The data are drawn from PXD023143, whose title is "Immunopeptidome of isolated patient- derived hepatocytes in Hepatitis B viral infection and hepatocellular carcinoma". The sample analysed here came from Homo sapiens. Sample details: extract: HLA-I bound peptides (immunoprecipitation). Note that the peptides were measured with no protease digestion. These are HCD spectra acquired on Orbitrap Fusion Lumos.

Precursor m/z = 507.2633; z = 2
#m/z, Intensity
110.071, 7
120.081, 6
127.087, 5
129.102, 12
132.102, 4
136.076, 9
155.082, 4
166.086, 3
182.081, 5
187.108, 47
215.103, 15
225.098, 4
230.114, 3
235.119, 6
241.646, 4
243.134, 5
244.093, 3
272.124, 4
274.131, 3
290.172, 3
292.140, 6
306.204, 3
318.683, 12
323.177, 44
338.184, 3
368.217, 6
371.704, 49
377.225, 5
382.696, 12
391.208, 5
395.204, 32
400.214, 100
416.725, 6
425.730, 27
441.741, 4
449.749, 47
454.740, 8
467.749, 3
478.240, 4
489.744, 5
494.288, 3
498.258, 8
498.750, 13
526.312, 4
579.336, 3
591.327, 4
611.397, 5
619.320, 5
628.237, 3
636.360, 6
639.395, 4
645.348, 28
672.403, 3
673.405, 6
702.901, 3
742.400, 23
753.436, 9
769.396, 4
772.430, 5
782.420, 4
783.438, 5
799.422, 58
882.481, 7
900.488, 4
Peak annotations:
182.081: y1 +Y
338.184: y2 +R
395.204: y3 +G
645.348: y5 +HI
323.177: y5(2+)
742.400: y6 +P
371.704: y6(2+)
799.422: y7 +G
400.214: y7(2+)
449.749: y8(2+) +V
215.103: b2 +DV
272.124: b3 +G
619.320: b6 +PHI
416.725: b8(2+) +GR
187.108: a2
591.327: a6
498.258: precursor-H2O(2+)
498.750: precursor-NH3(2+)
127.087: GP-CO internal
155.082: GP internal
235.119: PH internal
292.140: GPH internal
391.208: VGPH internal
110.071: immonium H
136.076: immonium Y
Proposed sequence: DVGPHIGRY, probability 99%
Molecular formula: C45H68N14O13; Matched intensity: 71%; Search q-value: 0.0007; Organism: Homo sapiens; Neutral mass: 1012.512 Da